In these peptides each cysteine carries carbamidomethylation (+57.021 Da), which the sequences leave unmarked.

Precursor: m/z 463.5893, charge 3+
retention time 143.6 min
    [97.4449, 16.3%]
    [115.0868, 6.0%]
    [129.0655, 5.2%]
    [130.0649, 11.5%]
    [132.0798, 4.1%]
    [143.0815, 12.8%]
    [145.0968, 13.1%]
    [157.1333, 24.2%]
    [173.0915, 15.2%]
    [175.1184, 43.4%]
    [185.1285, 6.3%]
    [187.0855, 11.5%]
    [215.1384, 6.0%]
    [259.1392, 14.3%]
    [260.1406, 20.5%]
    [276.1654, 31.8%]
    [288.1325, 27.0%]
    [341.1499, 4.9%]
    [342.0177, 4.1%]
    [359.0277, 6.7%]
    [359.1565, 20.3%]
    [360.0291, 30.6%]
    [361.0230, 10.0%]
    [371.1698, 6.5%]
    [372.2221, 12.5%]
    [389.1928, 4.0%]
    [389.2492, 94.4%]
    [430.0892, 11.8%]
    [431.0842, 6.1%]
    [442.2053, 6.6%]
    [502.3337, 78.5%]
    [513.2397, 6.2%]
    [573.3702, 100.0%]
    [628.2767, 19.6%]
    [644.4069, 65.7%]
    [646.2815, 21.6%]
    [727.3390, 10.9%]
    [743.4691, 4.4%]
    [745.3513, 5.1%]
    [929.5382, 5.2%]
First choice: TWTAADVAAIITR
Confidence: firm
Other possibilities: none in contention
PTMs: none; Molecular formula: C62H101N17O19; Calculated mass: 1387.7460 Da; Error: +0.1 ppm; Matched intensity: 84%; Backbone bonds with an ion: 9 of 12; Neutral mass: 1387.746 Da
Ion assignments: 115.0868: int. AA-CO, 143.0815: int. AA, 145.0968: int. TA-CO, 157.1333: int. AI-CO, 173.0915: int. TA, 175.1184: y1, 185.1285: int. AI, 215.1384: int. IT, 259.1392: y2-NH3, 260.1406: a2, 276.1654: y2, 288.1325: b2, 359.1565: int. TAAD, 371.1698: b3-H2O, 372.2221: y3-NH3, 389.2492: y3, 442.2053: b4-H2O, 502.3337: y4, 513.2397: b5-H2O, 573.3702: y5, 628.2767: b6-H2O, 644.4069: y6, 646.2815: b6, 727.3390: b7-H2O, 743.4691: y7, 745.3513: b7, 929.5382: y9

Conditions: Peptides were generated by digestion with trypsin. Spectra were acquired on Q Exactive Plus.